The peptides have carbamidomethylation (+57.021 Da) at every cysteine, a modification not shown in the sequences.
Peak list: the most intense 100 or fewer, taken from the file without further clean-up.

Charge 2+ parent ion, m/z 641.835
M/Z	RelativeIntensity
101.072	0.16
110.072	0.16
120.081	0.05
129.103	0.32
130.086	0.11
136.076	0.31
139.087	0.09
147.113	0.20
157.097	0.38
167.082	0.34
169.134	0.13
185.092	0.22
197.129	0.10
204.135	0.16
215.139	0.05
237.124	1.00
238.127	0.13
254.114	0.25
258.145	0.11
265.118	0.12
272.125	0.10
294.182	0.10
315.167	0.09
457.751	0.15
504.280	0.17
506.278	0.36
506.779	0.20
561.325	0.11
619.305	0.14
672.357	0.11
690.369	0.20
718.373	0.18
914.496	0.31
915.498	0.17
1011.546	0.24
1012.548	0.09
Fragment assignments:
y1: 147.113
y2: 204.135
y5: 504.280
y6: 619.305
y7: 718.373
y9: 914.496
y9²⁺: 457.751
y10: 1011.546
y10²⁺: 506.278
b2: 185.092
b3: 272.125
y1-H2O: 129.103
y1-NH3: 130.086
y3-NH3: 315.167
b2-H2O: 167.082
b3-H2O: 254.114
a2: 157.097
int PV-CO: 169.134
int PV: 197.129
int PPV: 294.182
Q immonium: 101.072
y10²⁺+i: 506.779
y9+i: 915.498
y10+i: 1012.548
Putative IDs:
#1 PSSPPVVDTAQGK (secure, 99%)
Elemental formula: C55H91N15O20
Calculated mass: 1281.6565 Da
Explained intensity: 66%
Bonds covered: 8 of 12
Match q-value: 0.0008
Precursor neutral mass: 1281.655 Da
Cleavage: one end was not made by the enzyme
Order not fixed by the main ion series: P1-S2, P5-V6, T9-Q11

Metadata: Taxonomy: Equus caballus. Experimental condition: material: synovial fluid; extract: native (no depletion). The peptides result from digestion with trypsin. Instrument | Q Exactive.